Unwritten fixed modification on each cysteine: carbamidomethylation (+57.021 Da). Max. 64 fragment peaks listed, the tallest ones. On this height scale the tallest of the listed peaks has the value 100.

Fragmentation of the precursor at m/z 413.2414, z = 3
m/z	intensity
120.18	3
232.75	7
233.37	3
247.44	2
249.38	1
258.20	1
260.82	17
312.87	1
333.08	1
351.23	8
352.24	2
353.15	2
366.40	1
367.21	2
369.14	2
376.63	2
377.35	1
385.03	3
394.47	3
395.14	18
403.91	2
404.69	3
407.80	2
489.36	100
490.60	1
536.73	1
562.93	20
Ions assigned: [(351.23, "y6++"), (407.80, "y7++ +L"), (489.36, "y8++ +Y"), (562.93, "y9++ +F"), (120.18, "imm F")]
Leading candidate: LFYLGEALRR - 0.99
PTMs: none
Elemental formula: C58H92N16O14
Order taken from the database: G5-R10

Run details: The sample derives from Trichococcus patagoniensis. Sample details: strain: DSM 18806T; material: cells; treatment: growth at 30 °C; extract: French press lysate, in-gel tryptic digest; fraction: gel slice d. The sample was digested using trypsin. Fragmentation: CID; instrument: LTQ Orbitrap. Fragment tolerance: 0.5 m/z.